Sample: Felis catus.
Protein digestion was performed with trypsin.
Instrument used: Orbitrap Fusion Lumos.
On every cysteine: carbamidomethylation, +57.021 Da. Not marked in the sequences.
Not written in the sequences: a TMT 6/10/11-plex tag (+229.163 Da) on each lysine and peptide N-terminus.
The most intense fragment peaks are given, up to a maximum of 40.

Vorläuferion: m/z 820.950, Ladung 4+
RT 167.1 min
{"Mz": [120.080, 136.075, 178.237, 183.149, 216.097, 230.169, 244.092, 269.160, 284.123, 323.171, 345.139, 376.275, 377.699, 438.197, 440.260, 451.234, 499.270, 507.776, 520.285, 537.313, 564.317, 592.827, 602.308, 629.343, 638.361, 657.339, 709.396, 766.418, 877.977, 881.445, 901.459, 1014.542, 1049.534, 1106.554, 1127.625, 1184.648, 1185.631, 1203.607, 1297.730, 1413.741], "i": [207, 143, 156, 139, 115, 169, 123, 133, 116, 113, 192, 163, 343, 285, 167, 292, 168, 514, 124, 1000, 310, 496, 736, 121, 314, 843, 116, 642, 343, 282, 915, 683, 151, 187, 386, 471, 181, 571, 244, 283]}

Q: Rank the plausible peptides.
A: GPDSAPFLLGLLTNELPLPGPADGATPPPAR
Probability correct: 0.99

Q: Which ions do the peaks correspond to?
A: y4 at 440.260; y5 at 537.313; y5++ at 269.160; y6 at 638.361; y7 at 709.396; y8 at 766.418; y9 at 881.445; y11 at 1049.534; y12 at 1106.554; y13 at 1203.607; y13++ at 602.308; y15 at 1413.741; b3 at 499.270; b5 at 657.339; b7 at 901.459; b8 at 1014.542; b9 at 1127.625; b10 at 1184.648; b11 at 1297.730; y5-NH3 at 520.285; a5 at 629.343; int TN at 216.097; int NE at 244.092; int PAD at 284.123; int PGPA at 323.171; int TNE at 345.139; int PGPAD at 438.197; imm F at 120.080; whole tag at 230.169

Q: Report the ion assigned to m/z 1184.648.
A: m/z: 1184.648 | Ion: b10 | Description: the first 10 residues (GPDSAPFLLG), charge 1+

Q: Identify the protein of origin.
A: CAF17 C-terminal domain-containing protein (IBA57, A0ABI7ZZ04), residues 168 to 198.